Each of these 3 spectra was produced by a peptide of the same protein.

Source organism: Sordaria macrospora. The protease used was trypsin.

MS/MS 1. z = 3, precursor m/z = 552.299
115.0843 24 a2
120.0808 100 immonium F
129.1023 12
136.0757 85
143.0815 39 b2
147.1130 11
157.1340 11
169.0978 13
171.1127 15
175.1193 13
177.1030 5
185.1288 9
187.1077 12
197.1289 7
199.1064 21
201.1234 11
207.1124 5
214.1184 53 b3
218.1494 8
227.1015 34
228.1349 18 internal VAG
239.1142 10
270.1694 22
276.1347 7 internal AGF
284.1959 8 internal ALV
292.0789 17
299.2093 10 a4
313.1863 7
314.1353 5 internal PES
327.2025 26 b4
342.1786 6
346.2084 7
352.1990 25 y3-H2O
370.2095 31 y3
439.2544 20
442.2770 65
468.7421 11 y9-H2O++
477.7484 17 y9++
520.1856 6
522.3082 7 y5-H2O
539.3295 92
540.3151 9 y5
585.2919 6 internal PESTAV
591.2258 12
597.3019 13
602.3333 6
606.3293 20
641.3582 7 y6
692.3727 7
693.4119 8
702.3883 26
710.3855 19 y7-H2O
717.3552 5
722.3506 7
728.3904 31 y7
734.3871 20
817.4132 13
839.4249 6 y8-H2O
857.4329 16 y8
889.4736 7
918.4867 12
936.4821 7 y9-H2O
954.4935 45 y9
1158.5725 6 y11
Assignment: AAALVAGFPESTAVHTL (very high, 99%)

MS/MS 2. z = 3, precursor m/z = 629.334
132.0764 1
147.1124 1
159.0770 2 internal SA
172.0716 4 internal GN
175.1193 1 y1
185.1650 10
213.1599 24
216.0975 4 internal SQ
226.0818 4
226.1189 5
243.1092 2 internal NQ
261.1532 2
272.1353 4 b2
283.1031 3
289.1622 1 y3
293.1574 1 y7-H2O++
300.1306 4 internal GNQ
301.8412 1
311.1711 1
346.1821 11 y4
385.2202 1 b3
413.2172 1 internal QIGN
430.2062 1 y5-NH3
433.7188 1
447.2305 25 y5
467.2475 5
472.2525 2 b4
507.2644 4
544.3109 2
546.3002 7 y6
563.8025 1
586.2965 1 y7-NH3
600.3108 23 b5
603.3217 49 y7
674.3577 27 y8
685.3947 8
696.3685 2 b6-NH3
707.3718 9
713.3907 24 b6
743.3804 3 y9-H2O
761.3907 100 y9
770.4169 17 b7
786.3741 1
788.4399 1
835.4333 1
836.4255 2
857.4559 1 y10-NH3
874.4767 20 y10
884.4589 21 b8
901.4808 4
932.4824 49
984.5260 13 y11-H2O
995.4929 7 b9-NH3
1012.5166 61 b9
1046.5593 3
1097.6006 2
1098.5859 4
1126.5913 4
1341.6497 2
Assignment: DRLSQIGNQISAGVTGGGR (very high, 99%)

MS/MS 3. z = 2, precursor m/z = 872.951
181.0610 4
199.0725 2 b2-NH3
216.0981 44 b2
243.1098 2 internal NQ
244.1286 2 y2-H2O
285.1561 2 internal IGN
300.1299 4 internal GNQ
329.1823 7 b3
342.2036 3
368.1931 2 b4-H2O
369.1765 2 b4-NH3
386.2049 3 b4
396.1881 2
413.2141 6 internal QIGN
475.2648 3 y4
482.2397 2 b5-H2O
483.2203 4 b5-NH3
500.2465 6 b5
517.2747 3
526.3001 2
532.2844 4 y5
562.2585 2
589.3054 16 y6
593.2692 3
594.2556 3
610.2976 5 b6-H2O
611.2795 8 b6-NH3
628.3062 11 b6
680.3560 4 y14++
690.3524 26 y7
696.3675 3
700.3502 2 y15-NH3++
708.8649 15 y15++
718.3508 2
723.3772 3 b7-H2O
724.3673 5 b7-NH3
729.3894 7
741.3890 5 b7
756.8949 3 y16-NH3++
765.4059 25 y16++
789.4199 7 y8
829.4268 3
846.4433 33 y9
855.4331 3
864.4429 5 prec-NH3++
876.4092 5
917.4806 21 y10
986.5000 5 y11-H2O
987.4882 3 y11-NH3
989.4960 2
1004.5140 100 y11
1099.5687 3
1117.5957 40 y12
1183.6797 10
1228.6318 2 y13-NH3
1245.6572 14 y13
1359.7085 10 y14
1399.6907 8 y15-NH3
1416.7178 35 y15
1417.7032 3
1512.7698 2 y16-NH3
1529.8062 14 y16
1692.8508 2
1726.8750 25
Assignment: SQIGNQISAGVTGGGRDK (very high, 99%)

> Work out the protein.
acetyl-CoA C-acyltransferase (SMACR_03432, A0A8S8ZM99).

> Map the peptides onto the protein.
DRLSQIGNQISAGVTGGGR (5-23), SQIGNQISAGVTGGGRDK (8-25), AAALVAGFPESTAVHTL (99-115).

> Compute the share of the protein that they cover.
Sequence coverage is 9% (38 of 419 residues).